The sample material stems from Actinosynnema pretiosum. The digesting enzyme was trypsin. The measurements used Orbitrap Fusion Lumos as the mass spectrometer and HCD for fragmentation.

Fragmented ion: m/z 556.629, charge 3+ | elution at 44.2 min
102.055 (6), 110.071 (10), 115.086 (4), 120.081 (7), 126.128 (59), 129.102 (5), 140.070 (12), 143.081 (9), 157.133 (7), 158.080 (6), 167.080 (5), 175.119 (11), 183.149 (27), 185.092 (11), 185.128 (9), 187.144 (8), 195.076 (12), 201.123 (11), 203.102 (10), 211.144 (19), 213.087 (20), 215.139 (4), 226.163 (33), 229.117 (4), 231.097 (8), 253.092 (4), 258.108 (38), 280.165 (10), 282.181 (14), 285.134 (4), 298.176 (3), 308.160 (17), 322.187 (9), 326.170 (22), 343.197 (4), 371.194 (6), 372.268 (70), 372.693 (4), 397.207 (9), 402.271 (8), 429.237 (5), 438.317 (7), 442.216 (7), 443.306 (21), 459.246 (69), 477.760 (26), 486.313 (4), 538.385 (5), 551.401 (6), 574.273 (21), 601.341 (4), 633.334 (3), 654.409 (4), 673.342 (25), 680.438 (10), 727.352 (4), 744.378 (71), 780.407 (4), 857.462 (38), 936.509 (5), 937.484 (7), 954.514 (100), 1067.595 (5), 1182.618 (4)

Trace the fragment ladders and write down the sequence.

Precursor m/z = 556.629, charge = 3+, neutral mass = 1666.865 Da.

y ions in order from the C-terminus, measured from water plus a proton (19.018):
y1 175.119: +156.101 = R
y2 322.187: +147.068 = F
y3 459.246: +137.059 = H
y4 574.273: +115.027 = D
y5 673.342: +99.069 = V
y6 744.378: +71.036 = A
y7 857.462: +113.084 = L/I
y8 954.514: +97.052 = P
y9 1067.595: +113.081 = L/I
y10 1182.618: +115.023 = D
Spacing between the final y ion and MH+: 485.25 = an unassigned stretch

Partial sequence: (485.25 Da)DLPLAVDHFR. Mass does not tell L from I, so L stands for either.

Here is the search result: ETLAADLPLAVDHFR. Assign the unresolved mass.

485.25 = ETLAA (calculated 485.249)
Calculated mass 1666.868 Da; observed 1666.865 Da.

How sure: almost certain
Ions assigned: 175.119: y1, 322.187: y2, 459.246: y3, 574.273: y4, 673.342: y5, 744.378: y6, 372.693: y6++, 857.462: y7, 429.237: y7++, 954.514: y8, 477.760: y8++, 1067.595: y9, 1182.618: y10, 231.097: b2, 442.216: y3-NH3, 727.352: y6-NH3, 936.509: y8-H2O, 937.484: y8-NH3, 213.087: b2-H2O, 326.170: b3-H2O, 397.207: b4-H2O, 102.055: a1, 203.102: a2, 115.086: internal-AA-CO, 143.081: internal-AA, 157.133: internal-LA-CO, 183.149: internal-LP-CO, 185.128: internal-LA, 187.144: internal-TL-CO, 201.123: internal-DL-CO, 211.144: internal-LP, 215.139: internal-TL, 229.117: internal-DL, 253.092: internal-DH, 258.108: internal-AAD, 282.181: internal-PLA, 285.134: internal-HF, 371.194: internal-LAAD, 633.334: internal-PLAVDH, 110.071: Imm-H, 120.081: Imm-F